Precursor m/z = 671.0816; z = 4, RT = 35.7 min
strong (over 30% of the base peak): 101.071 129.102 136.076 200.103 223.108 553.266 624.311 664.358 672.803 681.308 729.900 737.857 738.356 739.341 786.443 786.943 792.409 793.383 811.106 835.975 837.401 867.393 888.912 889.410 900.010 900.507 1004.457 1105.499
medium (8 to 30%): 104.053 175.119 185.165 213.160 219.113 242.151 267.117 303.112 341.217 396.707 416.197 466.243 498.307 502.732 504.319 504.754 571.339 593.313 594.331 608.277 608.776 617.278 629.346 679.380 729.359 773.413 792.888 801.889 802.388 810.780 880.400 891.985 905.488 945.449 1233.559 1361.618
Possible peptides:
1. YMKGLAQLCAQIQQTHQDASGSFR, confident
Calculated monoisotopic mass: 2680.2850 Da | Precursor mass error: +4.6 ppm | Intensity explained: 70% | Bonds covered: 17 of 23 | From protein: RNA polymerase sigma factor SigA (sigA, B2UM02) | Organism: Akkermansia muciniphila | Stretches of unproven order: Y1-L5, G21-F23
Ions assigned: [(101.071, "immonium Q"), (104.053, "immonium M"), (136.076, "immonium Y"), (175.119, "y1"), (200.103, "internal AQ"), (242.151, "internal QL"), (267.117, "a2"), (303.112, "internal CAQ"), (396.707, "b7++"), (416.197, "internal AQLC"), (466.243, "y4"), (502.732, "y9++"), (504.754, "b9++"), (553.266, "y5"), (593.313, "b5"), (608.277, "y11-H2O++"), (608.776, "y11-NH3++"), (617.278, "y11++"), (624.311, "y6"), (664.358, "b6"), (672.803, "y12-NH3++"), (681.308, "y12++"), (737.857, "y13++"), (738.356, "y13++ 13C"), (739.341, "y7"), (792.409, "b7"), (792.888, "y14-H2O++"), (793.383, "y14-NH3++"), (801.889, "y14++"), (802.388, "y14++ 13C"), (837.401, "y15++"), (867.393, "y8"), (880.400, "y16-NH3++"), (888.912, "y16++"), (889.410, "y16++ 13C"), (905.488, "b8"), (945.449, "y17++"), (1004.457, "y9"), (1105.499, "y10"), (1233.559, "y11"), (1361.618, "y12")]

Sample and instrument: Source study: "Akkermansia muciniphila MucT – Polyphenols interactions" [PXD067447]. Species: Akkermansia muciniphila ATCC BAA-835. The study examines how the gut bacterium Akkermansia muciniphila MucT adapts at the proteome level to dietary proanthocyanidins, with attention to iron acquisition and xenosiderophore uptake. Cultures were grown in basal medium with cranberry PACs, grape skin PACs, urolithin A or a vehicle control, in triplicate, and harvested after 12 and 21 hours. Sample details: strain: MucT (ATCC BAA-835); material: cells; medium: basal medium; treatment: vehicle control; time: 12 h. Protease for the digest: trypsin. Instrument: Orbitrap Exploris 480 (fragmentation by HCD).